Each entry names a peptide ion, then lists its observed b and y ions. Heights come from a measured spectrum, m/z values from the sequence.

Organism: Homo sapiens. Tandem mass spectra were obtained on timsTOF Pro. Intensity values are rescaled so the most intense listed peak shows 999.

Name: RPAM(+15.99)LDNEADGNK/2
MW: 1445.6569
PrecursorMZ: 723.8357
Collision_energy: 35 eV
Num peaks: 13
254.161 815 b2
261.156 407 y2
318.177 524 y3
433.204 330 y4
472.234 543 b4
504.241 999 y5
585.318 611 b5
700.345 213 b6
747.327 320 y7
814.388 582 b7
1014.467 97 b9
1129.494 126 b10
1186.516 437 b11

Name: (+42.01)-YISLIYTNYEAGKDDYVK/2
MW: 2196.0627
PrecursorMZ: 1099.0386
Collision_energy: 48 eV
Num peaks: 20
319.165 712 b2
406.197 843 b3
409.245 418 y3
519.281 999 b4
524.271 82 y4
632.365 704 b5
639.298 679 y5
767.393 524 y6
795.429 344 b6
824.415 295 y7
895.452 401 y8
896.476 540 b7
1024.495 369 y9
1173.583 311 b9
1301.601 98 y11
1302.625 172 b10
1402.649 213 y12
1430.684 270 b12
1565.712 418 y13
1678.796 82 y14

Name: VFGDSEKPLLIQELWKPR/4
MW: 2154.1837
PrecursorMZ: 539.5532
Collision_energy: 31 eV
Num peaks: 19
247.144 376 b2
272.172 390 y2
400.267 850 y3
414.740 531 y6²⁺
419.193 439 b4
478.769 510 y7²⁺
535.311 723 y8²⁺
586.346 815 y4
591.853 361 y9²⁺
648.395 652 y10²⁺
664.366 71 b12²⁺
696.922 432 y11²⁺
699.430 779 y5
760.969 376 y12²⁺
828.473 999 y6
956.531 517 y7
1069.615 255 y8
1182.699 290 y9
1392.836 319 y11

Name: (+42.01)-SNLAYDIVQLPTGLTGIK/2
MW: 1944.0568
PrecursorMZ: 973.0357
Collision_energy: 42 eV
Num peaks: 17
244.093 330 b2
317.218 355 y3
357.177 405 b3
418.266 520 y4
428.214 446 b4
531.350 462 y5
591.277 454 b5
706.304 487 b6
786.472 999 y8
819.388 83 b7
899.556 215 y9
918.457 83 b8
1027.615 322 y10
1046.515 537 b9
1126.683 495 y11
1159.599 206 b10
1239.767 91 y12

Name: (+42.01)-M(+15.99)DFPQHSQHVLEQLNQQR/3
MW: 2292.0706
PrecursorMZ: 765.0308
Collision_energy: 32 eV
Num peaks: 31
305.080 999 b2
393.714 633 y6²⁺
431.236 313 y3
452.149 480 b3
514.778 381 y8²⁺
545.279 359 y4
549.201 412 b4
564.312 519 y9²⁺
583.738 854 b9²⁺
632.841 595 y10²⁺
633.272 564 b10²⁺
658.363 640 y5
689.814 579 b11²⁺
740.387 564 y12²⁺
754.335 435 b12²⁺
786.422 579 y6
808.916 229 y13²⁺
814.319 107 b6
818.365 610 b13²⁺
872.945 640 y14²⁺
901.351 183 b7
915.464 557 y7
921.472 359 y15²⁺
995.006 359 y16²⁺
1028.548 610 y8
1029.409 221 b8
1052.520 717 y17²⁺
1127.617 198 y9
1166.468 366 b9
1378.621 557 b11
1479.766 153 y12

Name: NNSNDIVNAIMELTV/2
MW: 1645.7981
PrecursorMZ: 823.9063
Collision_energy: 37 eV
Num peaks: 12
229.093 708 b2
316.125 650 b3
430.168 398 b4
545.195 456 b5
592.301 999 y5
658.279 572 b6
757.348 417 b7
871.390 242 b8
942.428 417 b9
989.534 320 y9
1055.512 97 b10
1102.618 456 y10

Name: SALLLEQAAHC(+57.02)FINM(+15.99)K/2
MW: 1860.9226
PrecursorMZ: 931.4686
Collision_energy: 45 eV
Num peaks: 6
272.160 930 b3
294.148 999 y2
498.329 257 b5
668.344 495 y5
1107.507 465 y9
1235.566 356 y10

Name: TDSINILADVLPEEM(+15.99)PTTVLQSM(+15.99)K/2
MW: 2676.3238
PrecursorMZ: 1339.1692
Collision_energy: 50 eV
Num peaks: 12
531.241 851 b5
622.323 648 y5
644.325 567 b6
721.391 661 y6
757.409 621 b7
822.439 702 y7
828.446 432 b8
1020.539 999 y9
1042.542 972 b10
1155.626 270 b11
1167.575 297 y10
1522.713 149 y13

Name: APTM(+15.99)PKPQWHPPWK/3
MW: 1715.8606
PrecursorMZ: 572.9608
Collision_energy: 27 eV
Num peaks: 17
333.192 436 y2
417.180 392 b4
425.722 152 y6²⁺
527.263 999 b9²⁺
527.298 942 y4
538.277 285 y8²⁺
595.792 392 b10²⁺
602.325 322 y9²⁺
642.328 145 b6
650.851 600 y10²⁺
664.357 240 y5
724.369 557 y11²⁺
774.893 392 y12²⁺
785.885 341 b13²⁺
823.419 82 y13²⁺
1075.547 348 y8
1190.578 316 b10

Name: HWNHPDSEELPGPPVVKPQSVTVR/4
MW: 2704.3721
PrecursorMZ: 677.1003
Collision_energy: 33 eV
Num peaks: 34
324.146 299 b2
394.167 340 b6²⁺
437.683 340 b7²⁺
438.188 122 b3
457.775 309 y8²⁺
502.204 241 b8²⁺
507.309 228 y9²⁺
561.336 207 y5
566.726 999 b9²⁺
575.247 180 b4
605.369 150 y11²⁺
623.268 258 b10²⁺
653.896 367 y12²⁺
672.300 248 b5
682.406 235 y13²⁺
689.394 136 y6
700.305 245 b12²⁺
730.933 326 y14²⁺
748.831 139 b13²⁺
786.447 411 y7
787.327 78 b6
787.475 269 y15²⁺
874.359 170 b7
896.426 166 b16²⁺
914.542 71 y8
916.517 139 y17²⁺
960.033 153 y18²⁺
1003.402 160 b8
1013.610 136 y9
1066.073 207 y20²⁺
1132.444 224 b9
1209.731 92 y11
1245.528 34 b10
1399.603 34 b12

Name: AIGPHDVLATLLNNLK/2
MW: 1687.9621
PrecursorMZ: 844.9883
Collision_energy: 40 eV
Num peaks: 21
260.197 742 y2
339.203 618 b4
374.240 69 y3
476.262 645 b5
488.283 846 y4
591.289 999 b6
601.367 728 y5
690.357 791 b7
714.451 423 y6
803.441 76 b8
815.499 583 y7
874.478 874 b9
886.536 881 y8
975.526 278 b10
999.620 381 y9
1088.610 569 b11
1098.688 534 y10
1201.694 146 b12
1213.715 340 y11
1350.774 423 y12
1429.780 166 b14

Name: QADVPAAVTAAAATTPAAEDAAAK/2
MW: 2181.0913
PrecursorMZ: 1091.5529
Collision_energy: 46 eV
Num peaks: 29
218.150 403 y2
289.187 333 y3
315.130 277 b3
360.224 169 y4
414.198 999 b4
475.251 366 y5
511.251 216 b5
582.288 403 b6
604.294 98 y6
653.325 342 b7
675.331 164 y7
746.368 141 y8
752.394 436 b8
843.421 464 y9
853.441 333 b9
924.479 258 b10
944.468 389 y10
995.516 586 b11
1045.516 511 y11
1066.553 394 b12
1116.553 300 y12
1137.590 249 b13
1187.590 239 y13
1238.638 258 b14
1258.627 47 y14
1329.664 61 y15
1430.712 244 y16
1529.781 108 y17
1600.818 211 y18

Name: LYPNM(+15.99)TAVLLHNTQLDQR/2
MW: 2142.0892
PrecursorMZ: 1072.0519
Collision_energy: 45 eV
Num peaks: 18
303.178 584 y2
418.204 726 y3
531.289 999 y4
635.286 285 b5
659.347 558 y5
736.333 623 b6
760.395 688 y6
874.438 597 y7
906.439 402 b8
1011.497 532 y8
1019.523 454 b9
1124.581 636 y9
1132.607 298 b10
1237.665 337 y10
1269.666 311 b11
1407.770 493 y12
1508.818 506 y13
1612.815 143 b14